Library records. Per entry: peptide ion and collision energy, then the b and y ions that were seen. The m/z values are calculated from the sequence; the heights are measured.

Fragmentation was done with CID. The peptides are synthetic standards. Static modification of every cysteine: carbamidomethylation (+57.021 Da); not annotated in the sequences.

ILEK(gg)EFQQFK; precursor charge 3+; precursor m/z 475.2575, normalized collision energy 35
147.113 1 y1
227.175 24 b2
294.181 5 y2
299.682 2 b4(2+)
349.187 11 y5(2+)
356.218 4 b3
364.203 4 b5(2+)
413.708 1 y6(2+)
422.240 8 y3
437.737 16 b6(2+)
501.766 4 b7(2+)
534.777 14 y7(2+)
550.298 18 y4
565.796 3 b8(2+)
598.356 5 b4
599.299 100 y8(2+)
639.330 3 b9(2+)
655.841 57 y9(2+)
697.367 12 y5
727.398 5 b5
826.409 3 y6

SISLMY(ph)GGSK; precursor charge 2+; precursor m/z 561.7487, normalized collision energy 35
201.123 17 b2
234.145 1 y2
288.155 10 b3
291.166 1 y3
348.188 9 y4
361.633 1 y6(2+)
401.239 5 b4
418.175 2 y7(2+)
461.691 29 y8(2+)
518.233 5 y9(2+)
532.280 9 b5
591.217 26 y5
722.258 41 y6
775.310 5 b6
832.331 1 b7
835.342 19 y7
889.353 1 b8
922.374 100 y8
976.385 5 b9

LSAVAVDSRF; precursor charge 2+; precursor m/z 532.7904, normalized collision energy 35
166.086 7 y1
201.123 5 b2
272.160 8 b3
312.161 1 y5(2+)
322.187 4 y2
371.229 19 b4
397.214 5 y7(2+)
409.219 15 y3
432.732 9 y8(2+)
442.266 28 b5
450.251 38 b9(2+)
476.248 8 y9(2+)
524.246 100 y4
541.334 9 b6
623.315 59 y5
656.361 5 b7
694.352 72 y6
743.393 3 b8
793.420 14 y7
864.457 13 y8
899.495 16 b9
951.489 3 y9

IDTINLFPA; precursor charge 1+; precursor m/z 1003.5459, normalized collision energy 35
443.250 1 b4
557.293 4 b5
561.303 1 y5
670.377 10 b6
817.445 100 b7
890.462 2 y8
914.498 12 b8

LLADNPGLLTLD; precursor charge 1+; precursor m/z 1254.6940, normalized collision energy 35
461.261 1 y4
527.282 1 b5
574.345 2 y5
624.335 1 b6
631.366 1 y6
681.357 8 b7
728.419 69 y7
794.441 32 b8
842.462 16 y8
907.525 66 b9
957.489 2 y9
1008.572 51 b10
1028.526 9 y10
1121.656 100 b11

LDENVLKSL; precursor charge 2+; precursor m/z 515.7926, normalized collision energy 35
219.134 61 y2
229.118 23 b2
347.229 69 y3
358.161 11 b3
401.737 5 y7(2+)
406.729 18 b7(2+)
450.245 49 b8(2+)
459.251 16 y8(2+)
460.313 100 y4
472.204 12 b4
559.381 16 y5
571.272 50 b5
673.424 30 y6
684.356 50 b6
802.467 37 y7
812.451 70 b7
899.483 19 b8
917.494 11 y8

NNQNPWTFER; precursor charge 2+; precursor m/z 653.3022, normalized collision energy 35
229.093 9 b2
304.162 9 y2
357.152 14 b3
418.208 3 y6(2+)
451.230 21 y3
471.195 34 b4
539.259 11 y8(2+)
552.278 24 y4
568.247 2 b5
596.281 11 y9(2+)
738.357 9 y5
754.327 6 b6
835.410 100 y6
855.374 5 b7
949.453 50 y7
1002.443 2 b8
1077.511 16 y8
1131.485 5 b9

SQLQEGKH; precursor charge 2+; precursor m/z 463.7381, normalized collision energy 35
156.077 41 y1
216.098 66 b2
284.172 3 y2
329.182 24 b3
341.193 14 y3
356.193 15 y6(2+)
386.203 4 b7(2+)
420.222 11 y7(2+)
457.241 11 b4
470.236 6 y4
586.283 18 b5
598.294 25 y5
643.305 7 b6
711.378 100 y6
771.400 17 b7

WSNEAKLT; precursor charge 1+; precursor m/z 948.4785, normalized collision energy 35
361.245 3 y3
432.282 3 y4
517.204 5 b4
588.241 17 b5
675.367 2 y6
716.336 19 b6
829.420 100 b7